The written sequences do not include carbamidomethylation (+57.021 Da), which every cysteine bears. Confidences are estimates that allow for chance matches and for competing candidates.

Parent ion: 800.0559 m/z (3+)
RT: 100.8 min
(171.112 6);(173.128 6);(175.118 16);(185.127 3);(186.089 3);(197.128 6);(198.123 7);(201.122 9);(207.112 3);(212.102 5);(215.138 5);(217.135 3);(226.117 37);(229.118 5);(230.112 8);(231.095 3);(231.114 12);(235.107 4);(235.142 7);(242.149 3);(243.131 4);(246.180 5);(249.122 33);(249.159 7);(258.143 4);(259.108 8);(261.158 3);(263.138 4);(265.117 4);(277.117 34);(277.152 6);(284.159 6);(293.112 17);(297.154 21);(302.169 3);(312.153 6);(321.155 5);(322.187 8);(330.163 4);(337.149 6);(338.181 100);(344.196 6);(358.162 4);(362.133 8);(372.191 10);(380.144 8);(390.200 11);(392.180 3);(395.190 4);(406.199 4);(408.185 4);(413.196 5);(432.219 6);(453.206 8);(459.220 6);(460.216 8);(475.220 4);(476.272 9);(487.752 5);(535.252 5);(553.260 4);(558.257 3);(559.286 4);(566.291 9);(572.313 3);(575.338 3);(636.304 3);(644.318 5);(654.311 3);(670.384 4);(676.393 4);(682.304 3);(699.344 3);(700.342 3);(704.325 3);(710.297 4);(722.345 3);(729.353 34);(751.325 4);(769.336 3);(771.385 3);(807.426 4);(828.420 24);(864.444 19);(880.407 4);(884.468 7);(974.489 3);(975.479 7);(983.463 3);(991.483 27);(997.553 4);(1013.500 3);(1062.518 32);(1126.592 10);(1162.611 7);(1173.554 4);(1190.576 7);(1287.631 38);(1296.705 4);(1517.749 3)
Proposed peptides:
1) EFIYESLTQPQAYVYLDYR (0.99)
PTMs: none | Theoretical neutral mass: 2397.1529 Da | Precursor error: -2.9 ppm | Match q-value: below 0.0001 | Species: Nitrospira moscoviensis | Measured neutral mass: 2397.146 Da | Order not fixed by the main ion series: E1-F2, L7-T8
Annotated peaks: 175.12 [y1], 338.18 [y2], 453.21 [y3], 566.29 [y4], 729.35 [y5], 828.42 [y6], 991.48 [y7], 1062.52 [y8], 1190.58 [y9], 1287.63 [y10], 644.32 [y10 2+], 277.12 [b2], 390.20 [b3], 553.26 [b4], 682.30 [b5], 769.34 [b6], 983.46 [b8], 321.16 [y2-NH3], 406.20 [y6-NH3 2+], 1173.55 [y9-NH3], 699.34 [y11-H2O 2+], 259.11 [b2-H2O], 372.19 [b3-H2O], 535.25 [b4-H2O], 751.33 [b6-H2O], 249.12 [a2], 654.31 [a5], 173.13 [internal-SL-CO], 197.13 [internal-LT-H2O], 198.12 [internal-QP-CO], 201.12 [internal-SL], 207.11 [internal-AY-CO], 212.10 [internal-TQ-H2O], 215.14 [internal-LT], 226.12 [internal-QP], 229.12 [internal-LD], 230.11 [internal-TQ], 235.11 [internal-AY], 235.14 [internal-YV-CO], 249.16 [internal-IY-CO], 261.16 [internal-FI], 263.14 [internal-YV], 265.12 [internal-YE-CO], 277.15 [internal-IY], 284.16 [internal-SLT-H2O], 293.11 [internal-YE], 297.15 [internal-PQA], 302.17 [internal-SLT], 312.15 [internal-ESL-H2O], 330.16 [internal-ESL], 362.13 [internal-YES-H2O], 380.14 [internal-YES], 392.18 [internal-YLD], 460.22 [internal-PQAY], 559.29 [internal-PQAYV], 722.35 [internal-PQAYVY]

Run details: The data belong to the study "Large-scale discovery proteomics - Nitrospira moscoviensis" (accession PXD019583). Organism(s): Nitrospira moscoviensis. Experimental condition: run type: fraction series; strain: M-1; genome: NZ_CP011801.1; material: cells; medium: NOB mineral salts medium with nitrite; setting: membrane bioreactor, steady state; extract: soluble protein fraction, high pH reversed-phase fractionated; fraction: high pH fraction 6. Proteolysis: trypsin. Note that the instrument was Q Exactive.